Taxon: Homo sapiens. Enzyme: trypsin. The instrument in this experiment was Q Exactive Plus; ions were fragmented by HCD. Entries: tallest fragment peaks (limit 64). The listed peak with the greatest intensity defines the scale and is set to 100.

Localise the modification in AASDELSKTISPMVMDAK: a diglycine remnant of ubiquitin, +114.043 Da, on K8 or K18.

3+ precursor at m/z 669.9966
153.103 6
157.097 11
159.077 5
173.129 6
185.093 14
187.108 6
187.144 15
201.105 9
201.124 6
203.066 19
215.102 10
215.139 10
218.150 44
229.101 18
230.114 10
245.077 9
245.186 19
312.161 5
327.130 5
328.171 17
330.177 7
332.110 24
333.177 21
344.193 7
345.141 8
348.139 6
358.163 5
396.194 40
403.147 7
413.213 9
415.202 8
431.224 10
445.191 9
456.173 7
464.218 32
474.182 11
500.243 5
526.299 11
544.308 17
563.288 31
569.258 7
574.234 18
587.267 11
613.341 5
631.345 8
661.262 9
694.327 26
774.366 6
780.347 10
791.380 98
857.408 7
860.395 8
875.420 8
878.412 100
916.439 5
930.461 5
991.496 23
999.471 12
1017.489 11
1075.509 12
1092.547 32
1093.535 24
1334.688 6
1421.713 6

y2 at 218.150, y7 at 791.380 and y8 at 878.412 can be matched with the modification on K8, but not with it on K18. The modification resides on K8; written in full, AASDELSK(gg)TISPMVMDAK.

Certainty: near certain, 99%
Ions assigned: 878.412 is y8, 791.380 is y7, 218.150 is y2, 396.194 is y7^2, 464.218 is y4, 1092.547 is y10, 563.288 is y5, 694.327 is y6, 332.110 is internal-SDE, 991.496 is y9, 333.177 is y3, 203.066 is internal-SD, 574.234 is internal-PMVMD, 229.101 is internal-PM, 544.308 is internal-LSK(gg)T, 328.171 is internal-PMV, 187.144 is internal-TI-CO, 185.093 is internal-SP, 1075.509 is y10-NH3, 999.471 is b9-H2O, 1017.489 is b9, 587.267 is b6, 157.097 is internal-SP-CO, 474.182 is b5, 431.224 is internal-SK(gg)T, 215.139 is internal-TI, 230.114 is b3, 201.105 is internal-PM-CO, 245.077 is internal-DE, 413.213 is internal-SK(gg)T-H2O, 445.191 is internal-SDEL, 345.141 is b4, 415.202 is internal-SPMV, 860.395 is y8-H2O, 344.193 is internal-K(gg)T, 456.173 is b5-H2O, 330.177 is internal-SK(gg), 569.258 is b6-H2O, 403.147 is internal-ASDE, 1334.688 is y11, 201.124 is y2-NH3, 1421.713 is y12, 916.439 is b8, 358.163 is internal-DEL, 159.077 is internal-AS, 327.130 is b4-H2O, 500.243 is b9-H2O^2